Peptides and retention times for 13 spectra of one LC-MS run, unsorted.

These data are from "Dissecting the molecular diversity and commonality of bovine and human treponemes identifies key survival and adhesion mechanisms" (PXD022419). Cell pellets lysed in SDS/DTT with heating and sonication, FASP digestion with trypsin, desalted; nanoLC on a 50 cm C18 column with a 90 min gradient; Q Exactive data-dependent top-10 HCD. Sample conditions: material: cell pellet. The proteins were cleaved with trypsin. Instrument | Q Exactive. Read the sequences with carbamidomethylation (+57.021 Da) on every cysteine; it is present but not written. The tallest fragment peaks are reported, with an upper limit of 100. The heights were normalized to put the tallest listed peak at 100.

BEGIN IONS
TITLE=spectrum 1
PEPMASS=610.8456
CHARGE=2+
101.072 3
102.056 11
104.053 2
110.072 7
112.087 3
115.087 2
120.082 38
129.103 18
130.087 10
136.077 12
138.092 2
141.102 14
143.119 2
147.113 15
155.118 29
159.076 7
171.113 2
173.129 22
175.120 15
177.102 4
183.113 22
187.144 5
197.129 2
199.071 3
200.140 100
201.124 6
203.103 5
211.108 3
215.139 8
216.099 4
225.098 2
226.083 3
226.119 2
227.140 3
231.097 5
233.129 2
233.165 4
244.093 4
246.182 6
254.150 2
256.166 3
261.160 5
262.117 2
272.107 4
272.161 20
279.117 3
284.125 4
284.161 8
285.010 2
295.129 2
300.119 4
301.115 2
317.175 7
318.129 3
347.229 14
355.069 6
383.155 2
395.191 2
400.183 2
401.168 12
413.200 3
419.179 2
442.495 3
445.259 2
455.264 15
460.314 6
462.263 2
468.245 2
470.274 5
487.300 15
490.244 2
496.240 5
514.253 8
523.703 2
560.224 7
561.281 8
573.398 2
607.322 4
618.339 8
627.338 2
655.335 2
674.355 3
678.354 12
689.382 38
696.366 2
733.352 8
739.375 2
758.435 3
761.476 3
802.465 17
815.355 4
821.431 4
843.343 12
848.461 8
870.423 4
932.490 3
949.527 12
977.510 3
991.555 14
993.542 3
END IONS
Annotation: 104.053 immonium M, 112.087 immonium R-NH3, 120.082 immonium F, 129.103 y1-H2O, 130.087 y1-NH3, 147.113 y1, 159.076 b2, 254.150 b3-H2O, 272.161 b3, 470.274 y4-NH3, 487.300 y4, 618.339 y5, 689.382 y6, 802.465 y7, 932.490 y8-NH3, 949.527 y8
Ranking: {"TGLFIAMPSRK": "99%"}
Likely interfering peptide: NITESTIITVK [z=2] - 246.182 y2, 347.229 y3, 460.314 y4, 573.398 y5, 761.476 y7
Retention time: 44.0 min

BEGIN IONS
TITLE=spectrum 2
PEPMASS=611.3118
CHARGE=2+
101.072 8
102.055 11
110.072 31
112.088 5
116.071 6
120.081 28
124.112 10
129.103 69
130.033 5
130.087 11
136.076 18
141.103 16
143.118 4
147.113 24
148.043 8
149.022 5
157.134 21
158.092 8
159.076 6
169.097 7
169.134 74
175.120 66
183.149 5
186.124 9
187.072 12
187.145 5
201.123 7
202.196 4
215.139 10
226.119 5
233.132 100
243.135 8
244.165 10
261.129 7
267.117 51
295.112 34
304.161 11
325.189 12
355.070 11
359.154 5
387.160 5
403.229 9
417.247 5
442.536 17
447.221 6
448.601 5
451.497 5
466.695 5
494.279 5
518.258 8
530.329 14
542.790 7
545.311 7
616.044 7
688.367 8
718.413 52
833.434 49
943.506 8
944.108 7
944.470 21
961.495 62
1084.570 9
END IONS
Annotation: 101.072 immonium Q, 102.055 immonium E, 112.088 immonium R-NH3, 158.092 y1-NH3, 175.120 y1, 233.132 a2, 261.129 b2, 304.161 y2, 325.189 b3-CH4SO, 417.247 y3, 530.329 y4, 718.413 y6, 833.434 y7, 944.470 y8-NH3, 961.495 y8
Ranking: {"M(+15.99)IQDSTILER": "99%"}
Retention time: 37.4 min

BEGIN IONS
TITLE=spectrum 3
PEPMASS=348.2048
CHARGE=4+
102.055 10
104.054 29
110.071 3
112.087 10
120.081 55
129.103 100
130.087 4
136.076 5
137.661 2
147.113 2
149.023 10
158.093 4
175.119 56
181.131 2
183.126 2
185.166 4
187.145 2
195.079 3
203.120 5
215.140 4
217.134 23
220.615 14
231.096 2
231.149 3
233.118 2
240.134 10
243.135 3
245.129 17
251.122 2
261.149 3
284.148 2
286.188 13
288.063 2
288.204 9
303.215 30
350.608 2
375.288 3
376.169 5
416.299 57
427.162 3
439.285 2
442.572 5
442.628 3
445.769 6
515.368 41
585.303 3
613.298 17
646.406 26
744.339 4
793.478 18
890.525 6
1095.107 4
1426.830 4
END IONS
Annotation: 102.055 immonium E, 104.054 immonium M, 112.087 immonium R-NH3, 120.081 immonium F, 158.093 y1-NH3, 175.119 y1, 215.140 a2, 217.134 int PF-CO, 243.135 b2, 245.129 int PF, 286.188 y2-NH3, 303.215 y2, 376.169 int PFM, 416.299 y3, 445.769 y7++, 515.368 y4, 646.406 y5, 793.478 y6, 890.525 y7
Ranking: {"IEEKPFMVIKR": "99%"}
Retention time: 35.8 min

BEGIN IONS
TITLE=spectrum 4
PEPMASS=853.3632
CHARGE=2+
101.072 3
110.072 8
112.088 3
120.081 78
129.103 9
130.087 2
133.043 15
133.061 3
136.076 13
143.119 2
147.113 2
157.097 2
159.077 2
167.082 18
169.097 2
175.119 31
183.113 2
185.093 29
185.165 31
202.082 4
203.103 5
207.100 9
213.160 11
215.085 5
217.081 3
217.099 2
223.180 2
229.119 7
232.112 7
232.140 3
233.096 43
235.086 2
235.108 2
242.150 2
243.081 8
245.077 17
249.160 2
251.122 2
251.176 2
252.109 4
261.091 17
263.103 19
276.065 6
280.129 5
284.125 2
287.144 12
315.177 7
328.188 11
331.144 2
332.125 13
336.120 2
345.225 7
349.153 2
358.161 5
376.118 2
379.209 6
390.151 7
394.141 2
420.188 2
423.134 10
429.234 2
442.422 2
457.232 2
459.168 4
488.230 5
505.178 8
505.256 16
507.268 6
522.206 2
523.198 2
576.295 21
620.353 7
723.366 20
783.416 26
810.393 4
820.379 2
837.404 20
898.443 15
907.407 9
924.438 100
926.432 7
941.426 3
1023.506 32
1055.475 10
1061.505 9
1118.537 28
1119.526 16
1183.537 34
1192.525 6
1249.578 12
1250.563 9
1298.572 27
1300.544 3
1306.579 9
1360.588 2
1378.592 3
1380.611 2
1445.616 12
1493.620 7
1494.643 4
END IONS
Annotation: 112.088 immonium R-NH3, 120.081 immonium F, 133.043 immonium C(cam), 175.119 y1, 202.082 int SN, 233.096 a2, 235.108 int FD-CO, 243.081 b2-H2O, 261.091 b2, 263.103 int FD, 276.065 int DC, 331.144 int CGL, 345.225 y3, 349.153 int SNF, 390.151 b3-H2O, 394.141 int MFD, 420.188 int SNFA, 423.134 int FDC, 488.230 y4-NH3, 505.178 b4-H2O, 505.256 y4, 522.206 int FDCV, 576.295 y5, 723.366 y6, 820.379 y7-NH3, 837.404 y7, 907.407 y8-NH3, 924.438 y8, 1023.506 y9, 1183.537 y10, 1298.572 y11
Ranking: {"EMFDCVSNFACGLR": "99%"}
Likely interfering peptide: VLDEMGYDYIQFGR [z=2] - 213.160 b2, 232.140 y2, 328.188 b3, 379.209 y3, 457.232 b4, 507.268 y4, 620.353 y5, 783.416 y6, 898.443 y7, 1061.505 y8, 1249.578 y10
Retention time: 64.0 min

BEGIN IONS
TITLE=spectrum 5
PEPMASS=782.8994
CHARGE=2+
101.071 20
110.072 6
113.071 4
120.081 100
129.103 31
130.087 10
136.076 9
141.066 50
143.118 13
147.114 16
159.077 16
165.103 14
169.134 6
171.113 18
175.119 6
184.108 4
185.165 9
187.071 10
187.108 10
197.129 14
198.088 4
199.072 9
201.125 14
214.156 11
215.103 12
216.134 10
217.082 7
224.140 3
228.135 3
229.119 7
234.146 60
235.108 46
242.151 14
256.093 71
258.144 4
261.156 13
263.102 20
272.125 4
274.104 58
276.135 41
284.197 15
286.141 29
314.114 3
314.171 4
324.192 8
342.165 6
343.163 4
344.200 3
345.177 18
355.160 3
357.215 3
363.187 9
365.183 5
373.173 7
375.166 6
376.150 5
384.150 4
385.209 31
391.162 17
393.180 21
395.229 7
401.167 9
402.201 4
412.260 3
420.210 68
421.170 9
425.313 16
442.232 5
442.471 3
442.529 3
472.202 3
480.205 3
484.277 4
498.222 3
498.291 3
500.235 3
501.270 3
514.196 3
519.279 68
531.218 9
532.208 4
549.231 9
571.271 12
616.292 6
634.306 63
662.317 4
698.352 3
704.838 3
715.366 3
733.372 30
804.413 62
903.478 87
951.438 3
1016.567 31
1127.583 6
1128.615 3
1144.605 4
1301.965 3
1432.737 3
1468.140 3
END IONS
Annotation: 101.071 immonium Q, 120.081 immonium F, 129.103 y1-H2O, 130.087 y1-NH3, 141.066 b2-H2O, 143.118 int VA-CO, 147.114 y1, 159.077 b2, 171.113 int VA, 187.071 int GE, 187.108 int VD-CO, 199.072 int TD-H2O, 214.156 int QI-CO, 215.103 int VD, 216.134 y2-H2O, 217.082 int TD, 234.146 y2, 235.108 int DF-CO, 242.151 int QI, 256.093 b3-H2O, 263.102 int DF, 272.125 int DVG, 274.104 b3, 276.135 int FQ, 284.197 int IVA, 286.141 int AVD, 314.171 int VDV, 345.177 y3-H2O, 363.187 y3, 373.173 int VGES, 385.209 int VAVD, 391.162 int DFQ, 393.180 a4, 401.167 int DVGE, 402.201 y4-H2O, 420.210 y4, 421.170 b4, 501.270 y5-H2O, 519.279 y5, 531.218 b5-H2O, 532.208 b5-NH3, 549.231 b5, 616.292 y6-H2O, 634.306 y6, 662.317 b6, 715.366 y7-H2O, 733.372 y7, 804.413 y8, 903.478 y9, 1016.567 y10, 1127.583 b11-H2O
Ranking: {"GTDFQIVAVDVGESK": "99%"}
Retention time: 55.8 min

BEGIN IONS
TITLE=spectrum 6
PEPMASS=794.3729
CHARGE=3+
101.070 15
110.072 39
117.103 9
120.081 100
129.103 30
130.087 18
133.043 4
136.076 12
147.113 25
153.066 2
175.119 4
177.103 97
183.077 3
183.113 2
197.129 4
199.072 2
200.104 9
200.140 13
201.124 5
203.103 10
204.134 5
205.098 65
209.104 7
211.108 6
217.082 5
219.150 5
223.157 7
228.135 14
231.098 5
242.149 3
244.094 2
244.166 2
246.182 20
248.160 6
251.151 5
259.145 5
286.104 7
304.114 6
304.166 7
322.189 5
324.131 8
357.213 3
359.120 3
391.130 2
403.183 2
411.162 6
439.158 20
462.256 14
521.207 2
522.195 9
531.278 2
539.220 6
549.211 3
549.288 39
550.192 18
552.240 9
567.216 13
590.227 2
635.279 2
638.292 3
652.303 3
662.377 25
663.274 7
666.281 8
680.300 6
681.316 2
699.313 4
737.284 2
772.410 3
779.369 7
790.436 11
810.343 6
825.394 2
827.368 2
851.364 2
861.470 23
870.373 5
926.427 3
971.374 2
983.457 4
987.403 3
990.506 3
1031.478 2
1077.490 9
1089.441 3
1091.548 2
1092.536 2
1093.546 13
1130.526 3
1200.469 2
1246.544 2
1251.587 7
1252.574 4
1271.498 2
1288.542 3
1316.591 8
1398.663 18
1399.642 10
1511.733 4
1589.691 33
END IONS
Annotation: 101.070 immonium Q, 110.072 immonium H, 120.081 immonium F, 129.103 y1-H2O, 130.087 y1-NH3, 133.043 immonium C(cam), 147.113 y1, 177.103 a2, 183.113 int IS-H2O, 199.072 int SE-H2O, 200.104 int AQ, 200.140 int VQ-CO, 201.124 int IS, 203.103 int TE-CO, 205.098 b2, 209.104 int AH, 217.082 int SE, 223.157 int HI-CO, 228.135 int VQ, 231.098 int TE, 242.149 int QI, 244.094 int QD, 246.182 y2, 251.151 int HI, 286.104 int SSE-H2O, 304.114 int SSE, 304.166 b3, 322.189 int AHI, 324.131 int DAH, 357.213 y3-H2O, 359.120 int QDD, 391.130 int CTE, 403.183 int SSEV, 439.158 int DDAH, 462.256 y4, 531.278 y5-H2O, 549.288 y5, 662.377 y6, 790.436 y7, 851.364 b15-H2O++, 861.470 y8, 870.373 b8, 983.457 b9, 990.506 y9, 1091.548 y10, 1130.526 b10, 1251.587 y11, 1398.663 y12, 1511.733 y13
Ranking: {"GFVQDDAHIFCTEAQISSEVK": "90%"}
Retention time: 57.7 min

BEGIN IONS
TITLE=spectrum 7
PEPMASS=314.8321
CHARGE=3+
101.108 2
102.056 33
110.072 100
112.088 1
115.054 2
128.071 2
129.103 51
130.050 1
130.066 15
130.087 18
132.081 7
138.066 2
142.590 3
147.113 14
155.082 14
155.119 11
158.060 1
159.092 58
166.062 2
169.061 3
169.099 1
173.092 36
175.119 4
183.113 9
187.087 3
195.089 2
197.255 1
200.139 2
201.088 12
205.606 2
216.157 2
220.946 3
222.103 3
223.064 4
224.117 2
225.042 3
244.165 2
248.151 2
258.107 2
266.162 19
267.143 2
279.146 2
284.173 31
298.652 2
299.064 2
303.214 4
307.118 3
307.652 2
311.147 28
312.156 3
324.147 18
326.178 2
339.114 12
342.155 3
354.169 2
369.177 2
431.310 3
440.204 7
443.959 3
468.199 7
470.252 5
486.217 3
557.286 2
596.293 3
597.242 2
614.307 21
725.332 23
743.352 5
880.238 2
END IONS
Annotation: 101.108 a1, 102.056 immonium E, 110.072 immonium H, 129.103 y1-H2O, 130.087 y1-NH3, 142.590 y2++, 147.113 y1, 159.092 immonium W, 173.092 int AE-CO, 183.113 b2-NH3, 200.139 b2, 201.088 int AE, 266.162 y2-H2O, 267.143 y2-NH3, 279.146 y4++, 284.173 y2, 298.652 y5-H2O++, 312.156 b3-NH3, 324.147 int WH, 369.177 b4-NH3, 468.199 int GSWH, 470.252 y3, 557.286 y4, 596.293 y5-H2O, 614.307 y5, 725.332 y6-H2O, 743.352 y6
Ranking: {"KAEGSWHK": "99%"}
Retention time: 13.5 min

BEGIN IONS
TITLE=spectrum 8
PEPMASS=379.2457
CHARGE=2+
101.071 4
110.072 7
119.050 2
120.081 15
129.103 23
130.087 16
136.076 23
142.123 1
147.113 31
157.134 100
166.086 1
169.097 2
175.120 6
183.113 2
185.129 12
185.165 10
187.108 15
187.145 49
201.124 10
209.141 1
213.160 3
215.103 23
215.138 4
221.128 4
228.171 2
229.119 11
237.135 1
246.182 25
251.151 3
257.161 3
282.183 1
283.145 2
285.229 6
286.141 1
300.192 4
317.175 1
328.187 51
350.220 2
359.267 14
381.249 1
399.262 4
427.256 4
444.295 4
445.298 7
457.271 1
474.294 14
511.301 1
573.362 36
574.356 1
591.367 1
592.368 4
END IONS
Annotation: 129.103 y1-H2O, 130.087 y1-NH3, 147.113 y1, 157.134 a2, 185.129 b2, 185.165 int IV-CO, 187.108 int VD-CO, 201.124 int DL-CO, 213.160 int IV, 215.103 int VD, 228.171 y2-H2O, 229.119 int DL, 246.182 y2, 328.187 int IVD, 359.267 y3, 427.256 int VDLV, 457.271 y4-NH3, 474.294 y4, 573.362 y5
Ranking: {"AIVDLVK": "99%"}
Retention time: 42.4 min

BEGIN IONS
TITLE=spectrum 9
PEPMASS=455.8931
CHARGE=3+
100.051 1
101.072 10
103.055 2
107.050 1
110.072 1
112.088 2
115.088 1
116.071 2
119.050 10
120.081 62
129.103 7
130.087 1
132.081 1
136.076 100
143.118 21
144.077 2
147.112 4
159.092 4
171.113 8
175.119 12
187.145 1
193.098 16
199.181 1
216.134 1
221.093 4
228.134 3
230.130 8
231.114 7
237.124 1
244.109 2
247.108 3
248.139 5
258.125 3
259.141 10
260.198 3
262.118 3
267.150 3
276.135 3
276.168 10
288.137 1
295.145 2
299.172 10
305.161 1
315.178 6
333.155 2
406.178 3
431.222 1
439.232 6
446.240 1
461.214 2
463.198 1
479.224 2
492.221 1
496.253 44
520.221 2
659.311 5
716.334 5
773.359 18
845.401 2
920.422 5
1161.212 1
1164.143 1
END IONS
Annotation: 101.072 immonium Q, 112.088 immonium R-NH3, 120.081 immonium F, 136.076 immonium Y, 143.118 a2, 171.113 b2, 175.119 y1, 193.098 int GY-CO, 221.093 int GY, 228.134 int VQ, 248.139 int QF-CO, 259.141 y2-NH3, 262.118 int FGG, 267.150 int FF-CO, 276.135 int QF, 276.168 y2, 295.145 int FF, 299.172 b3, 439.232 y3, 446.240 b4, 479.224 y4-NH3, 496.253 y4, 659.311 y5, 716.334 y6, 773.359 y7, 920.422 y8
Ranking: {"AVQFFGGYGYTR": "99%"}
Retention time: 53.5 min

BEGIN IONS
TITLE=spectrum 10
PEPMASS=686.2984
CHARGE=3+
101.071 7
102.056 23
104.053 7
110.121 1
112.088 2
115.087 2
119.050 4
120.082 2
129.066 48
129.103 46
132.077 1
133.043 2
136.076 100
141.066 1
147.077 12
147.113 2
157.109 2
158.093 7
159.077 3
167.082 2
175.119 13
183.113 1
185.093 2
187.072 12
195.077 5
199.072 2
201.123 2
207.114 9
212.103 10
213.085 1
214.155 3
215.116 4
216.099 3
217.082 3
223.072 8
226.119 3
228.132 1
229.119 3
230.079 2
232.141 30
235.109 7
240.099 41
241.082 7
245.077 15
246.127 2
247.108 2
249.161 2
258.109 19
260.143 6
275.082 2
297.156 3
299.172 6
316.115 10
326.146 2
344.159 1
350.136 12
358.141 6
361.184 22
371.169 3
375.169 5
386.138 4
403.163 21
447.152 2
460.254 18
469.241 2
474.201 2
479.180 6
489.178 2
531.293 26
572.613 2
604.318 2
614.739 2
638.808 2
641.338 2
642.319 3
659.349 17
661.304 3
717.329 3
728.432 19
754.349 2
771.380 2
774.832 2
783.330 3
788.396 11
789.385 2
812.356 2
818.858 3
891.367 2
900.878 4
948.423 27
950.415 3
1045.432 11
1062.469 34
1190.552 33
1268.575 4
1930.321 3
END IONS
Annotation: 101.071 immonium Q, 102.056 a1, 104.053 immonium M, 112.088 immonium R-NH3, 133.043 immonium C(cam), 136.076 immonium Y, 157.109 y1-H2O, 158.093 y1-NH3, 159.077 int AD-CO, 175.119 y1, 187.072 int AD, 201.123 int VE-CO, 207.114 int YA-CO, 215.116 y2-NH3, 217.082 int DE-CO, 229.119 int VE, 232.141 y2, 235.109 int YA, 240.099 b2-H2O, 241.082 b2-NH3, 245.077 int DE, 258.109 b2, 260.143 int MK, 275.082 int NC, 299.172 int QAV, 316.115 int ADE, 344.159 y3-NH3, 350.136 int YAD, 361.184 y3, 403.163 b3-H2O, 447.152 int ADEM, 460.254 y4, 474.201 b4-H2O, 479.180 int YADE, 489.178 int CEQA, 531.293 y5, 641.338 y6-H2O, 642.319 y6-NH3, 659.349 y6, 661.304 y11++, 774.832 y13-NH3++, 788.396 y7, 818.858 y14++, 948.423 y8, 1045.432 y9-NH3, 1062.469 y9, 1190.552 y10
Ranking: {"EQYADEMKNCEQAVEGR": "99%"}
Retention time: 38.6 min

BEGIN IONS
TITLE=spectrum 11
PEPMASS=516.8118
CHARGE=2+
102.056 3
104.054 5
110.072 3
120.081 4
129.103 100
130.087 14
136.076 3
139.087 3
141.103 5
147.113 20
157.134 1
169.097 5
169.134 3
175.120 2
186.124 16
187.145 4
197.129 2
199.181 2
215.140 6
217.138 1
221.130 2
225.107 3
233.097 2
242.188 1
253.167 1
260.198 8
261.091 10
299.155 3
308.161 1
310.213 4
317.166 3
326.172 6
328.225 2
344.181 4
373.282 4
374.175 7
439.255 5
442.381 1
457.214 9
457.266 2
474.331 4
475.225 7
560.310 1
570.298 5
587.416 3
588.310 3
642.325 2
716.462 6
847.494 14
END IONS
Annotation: 102.056 immonium E, 104.054 immonium M, 129.103 y1-H2O, 130.087 y1-NH3, 147.113 y1, 169.097 b2-NH3, 186.124 b2, 242.188 y2-H2O, 260.198 y2, 299.155 b3-H2O, 310.213 int LTL-H2O, 317.166 b3, 326.172 int ELT-H2O, 328.225 int LTL, 344.181 int ELT, 373.282 y3, 374.175 int MEL, 457.266 int ELTL, 474.331 y4, 475.225 int MELT, 587.416 y5, 642.325 b6-H2O, 716.462 y6, 847.494 y7
Ranking: {"GKMELTLIK": "99%"}
Retention time: 38.9 min

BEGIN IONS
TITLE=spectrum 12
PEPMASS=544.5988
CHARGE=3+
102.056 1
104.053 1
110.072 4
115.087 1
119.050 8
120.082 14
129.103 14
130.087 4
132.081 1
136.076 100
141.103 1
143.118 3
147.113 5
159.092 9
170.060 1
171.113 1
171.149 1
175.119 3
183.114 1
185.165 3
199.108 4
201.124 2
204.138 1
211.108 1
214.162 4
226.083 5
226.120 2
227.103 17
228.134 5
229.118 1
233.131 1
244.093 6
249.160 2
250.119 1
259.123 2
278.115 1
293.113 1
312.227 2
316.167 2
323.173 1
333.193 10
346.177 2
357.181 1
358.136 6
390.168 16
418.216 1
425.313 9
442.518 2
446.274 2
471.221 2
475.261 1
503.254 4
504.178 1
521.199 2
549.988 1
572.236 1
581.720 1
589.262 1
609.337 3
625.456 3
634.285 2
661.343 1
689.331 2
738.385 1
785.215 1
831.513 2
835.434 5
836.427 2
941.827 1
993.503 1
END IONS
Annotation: 102.056 immonium E, 129.103 y1-H2O, 130.087 y1-NH3, 136.076 immonium Y, 147.113 y1, 159.092 immonium W, 199.108 int PE-CO, 211.108 b2-NH3, 226.083 int NE-H2O, 227.103 int PE, 228.134 b2, 244.093 int NE, 250.119 int NY-CO, 278.115 int NY, 293.113 int EY, 316.167 y2-NH3, 333.193 y2, 357.181 b3, 358.136 int NEN, 390.168 int YPE, 418.216 y6++, 446.274 y3, 471.221 b4, 503.254 int PEYL, 521.199 int NENY, 609.337 y4, 634.285 b5, 689.331 int PEYLW, 738.385 y5, 835.434 y6
Ranking: {"INENYYPEYLWK": "99%"}
Retention time: 59.7 min

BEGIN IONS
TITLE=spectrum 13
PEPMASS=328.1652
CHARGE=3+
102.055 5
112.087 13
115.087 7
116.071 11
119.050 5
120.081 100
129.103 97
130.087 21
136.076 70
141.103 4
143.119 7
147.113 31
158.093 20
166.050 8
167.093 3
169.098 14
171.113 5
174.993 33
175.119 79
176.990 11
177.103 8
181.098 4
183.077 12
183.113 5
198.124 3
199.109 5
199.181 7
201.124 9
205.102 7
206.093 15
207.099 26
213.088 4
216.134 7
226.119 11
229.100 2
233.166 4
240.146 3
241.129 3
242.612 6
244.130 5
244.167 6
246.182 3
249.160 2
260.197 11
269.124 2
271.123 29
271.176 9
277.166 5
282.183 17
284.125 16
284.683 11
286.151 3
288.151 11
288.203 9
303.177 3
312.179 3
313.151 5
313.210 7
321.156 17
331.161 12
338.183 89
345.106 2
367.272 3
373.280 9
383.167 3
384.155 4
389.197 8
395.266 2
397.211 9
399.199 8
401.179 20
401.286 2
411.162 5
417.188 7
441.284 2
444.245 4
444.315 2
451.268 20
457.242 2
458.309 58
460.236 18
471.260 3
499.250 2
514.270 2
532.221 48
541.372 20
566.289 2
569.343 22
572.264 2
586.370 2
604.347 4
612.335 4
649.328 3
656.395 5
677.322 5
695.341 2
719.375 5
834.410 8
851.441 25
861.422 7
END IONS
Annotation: 102.055 immonium E, 112.087 immonium R-NH3, 136.076 immonium Y, 158.093 y1-NH3, 175.119 y1, 271.123 b2-NH3, 288.151 b2, 321.156 y2-NH3, 338.183 y2, 383.167 int RED-H2O, 389.197 a3, 401.179 int RED, 417.188 b3, 451.268 y3, 532.221 b4, 566.289 y4, 677.322 y5-H2O, 695.341 y5, 834.410 y6-NH3, 851.441 y6
Ranking: {"MREDLYR": "99%"}
Likely interfering peptide: ISKDPALIK [z=3] - 147.113 y1, 201.124 b2, 260.197 y2, 373.280 y3, 444.245 b4, 541.372 y5, 612.335 b6
Retention time: 24.5 min